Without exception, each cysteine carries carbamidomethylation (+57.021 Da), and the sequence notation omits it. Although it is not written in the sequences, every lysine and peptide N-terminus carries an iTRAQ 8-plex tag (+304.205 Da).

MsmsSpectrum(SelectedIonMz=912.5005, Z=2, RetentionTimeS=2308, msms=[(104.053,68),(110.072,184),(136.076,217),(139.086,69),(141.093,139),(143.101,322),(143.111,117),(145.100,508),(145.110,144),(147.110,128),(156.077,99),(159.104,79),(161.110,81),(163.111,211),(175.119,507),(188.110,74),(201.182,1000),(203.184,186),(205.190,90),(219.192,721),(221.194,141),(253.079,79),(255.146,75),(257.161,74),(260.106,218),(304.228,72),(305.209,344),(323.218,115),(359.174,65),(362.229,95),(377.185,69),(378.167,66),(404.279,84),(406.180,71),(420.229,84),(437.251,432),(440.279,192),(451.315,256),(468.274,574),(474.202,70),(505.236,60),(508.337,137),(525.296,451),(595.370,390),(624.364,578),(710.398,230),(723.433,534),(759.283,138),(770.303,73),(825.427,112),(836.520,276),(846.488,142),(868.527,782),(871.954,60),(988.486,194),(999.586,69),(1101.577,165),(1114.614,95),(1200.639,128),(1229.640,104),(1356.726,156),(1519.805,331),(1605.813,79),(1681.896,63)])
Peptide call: YGVVIYDDSGK
Confidence: secure, 99%
Could also be: nothing close
PTMs: only the fixed ones; Chemical formula: C69[13C]14H130N18[15N]2O25; Bonds covered: 10 of 10; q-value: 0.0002; Order not fixed by the main ion series: none
Peaks accounted for: immonium Y 136.076; cleaved tag 305.209; a1 440.279; y1 451.315; b1 468.274; y2 508.337; b2 525.296; y3 595.370; b3 624.364; y4 710.398; b4 723.433; y5 825.427; b5 836.520; y6 988.486; b6 999.586; y7 1101.577; b7 1114.614; y8 1200.639; b8 1229.640; y10 1356.726

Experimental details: Source organism: Penaeus vannamei. Conditions of this sample: material: hepatopancreas; treatment: white spot syndrome virus infection; time: 12 h post infection. The peptides result from digestion with trypsin. The spectra were recorded on Q Exactive HF.